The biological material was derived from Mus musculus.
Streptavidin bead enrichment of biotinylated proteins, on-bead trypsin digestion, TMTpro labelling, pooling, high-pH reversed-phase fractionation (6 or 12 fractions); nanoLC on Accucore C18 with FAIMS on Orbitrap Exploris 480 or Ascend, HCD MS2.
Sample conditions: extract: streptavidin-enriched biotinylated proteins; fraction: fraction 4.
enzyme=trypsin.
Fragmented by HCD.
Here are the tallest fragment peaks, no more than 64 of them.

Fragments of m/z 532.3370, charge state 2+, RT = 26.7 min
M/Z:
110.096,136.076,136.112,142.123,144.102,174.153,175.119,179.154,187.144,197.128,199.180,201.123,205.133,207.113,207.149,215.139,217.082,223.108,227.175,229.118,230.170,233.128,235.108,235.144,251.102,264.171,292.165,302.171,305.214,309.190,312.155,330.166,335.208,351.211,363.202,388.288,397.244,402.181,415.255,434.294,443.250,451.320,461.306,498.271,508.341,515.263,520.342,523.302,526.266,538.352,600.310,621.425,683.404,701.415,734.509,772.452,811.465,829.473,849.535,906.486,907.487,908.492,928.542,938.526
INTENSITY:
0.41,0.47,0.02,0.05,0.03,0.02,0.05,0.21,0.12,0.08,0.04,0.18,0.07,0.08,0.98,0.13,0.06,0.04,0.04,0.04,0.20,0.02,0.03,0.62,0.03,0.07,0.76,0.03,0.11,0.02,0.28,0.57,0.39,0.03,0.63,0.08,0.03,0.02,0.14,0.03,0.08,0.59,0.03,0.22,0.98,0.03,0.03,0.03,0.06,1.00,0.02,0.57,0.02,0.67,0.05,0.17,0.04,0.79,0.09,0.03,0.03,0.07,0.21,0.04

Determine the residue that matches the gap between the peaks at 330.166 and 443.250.
The separation is 113.084, consistent with leucine or isoleucine (L/I) at residue mass 113.084.

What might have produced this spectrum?
ITDIIGK(+304.21), probability 0.98

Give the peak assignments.
508.34 is y2, 451.32 is y1, 330.17 is b3, 621.43 is y3, 312.16 is b3-H2O, 415.26 is a4, 215.14 is b2, 187.14 is a2, 305.21 is tag ion, 849.54 is y5, 197.13 is b2-H2O, 443.25 is b4, 734.51 is y4, 302.17 is a3, 434.29 is y1-NH3

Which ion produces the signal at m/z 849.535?
m/z 849.535: y5, the last 5 residues (DIIGK), charge 1+.

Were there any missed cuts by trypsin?
There are none.

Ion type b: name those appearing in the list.
b2, b3 and b4.

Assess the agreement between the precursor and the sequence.
Since the calculated m/z is 532.3378, the error works out to -1.4 ppm.